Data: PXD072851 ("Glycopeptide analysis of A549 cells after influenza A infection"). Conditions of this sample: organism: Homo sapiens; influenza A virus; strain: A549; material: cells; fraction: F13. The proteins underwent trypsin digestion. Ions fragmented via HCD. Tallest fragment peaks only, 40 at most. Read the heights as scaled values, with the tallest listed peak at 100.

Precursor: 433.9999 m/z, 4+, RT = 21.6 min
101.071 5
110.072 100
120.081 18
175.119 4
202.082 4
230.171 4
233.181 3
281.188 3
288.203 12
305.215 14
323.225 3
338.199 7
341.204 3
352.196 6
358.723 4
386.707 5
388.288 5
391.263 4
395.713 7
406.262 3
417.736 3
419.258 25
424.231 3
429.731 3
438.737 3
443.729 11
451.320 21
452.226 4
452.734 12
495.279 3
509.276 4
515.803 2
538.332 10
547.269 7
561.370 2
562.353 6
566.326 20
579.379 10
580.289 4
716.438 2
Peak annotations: y1 +K[TMTpro] = 451.320; y2 +Q = 579.379; y3 +H = 716.438; y3(2+) = 358.723; y6(2+) +SNL = 515.803; b1 +[TMTpro]-N = 419.258; b2 +F = 566.326; b3(2+) +H = 352.196; b4(2+) +S = 395.713; b5(2+) +N = 452.734; b6(2+) +L = 509.276; y2-H2O = 561.370; y2-NH3 = 562.353; b4-H2O(2+) = 386.707; b5-H2O(2+) = 443.729; a1 = 391.263; a2 = 538.332; internal-SN = 202.082; internal-HSNL = 452.226; Q immonium = 101.071; H immonium = 110.072; F immonium = 120.081; intact tag = 305.215
Rank 1: [TMTpro]-NFHSNLHQK[TMTpro]
Reliability: 99%
Lower-ranked matches: none close
Error: +2.3 ppm | Backbone bonds with an ion: 8 of 8 | From protein: Nesprin-1 (SYNE1, Q8NF91) | Location: 3156-3164 | Neutral mass: 1731.970 Da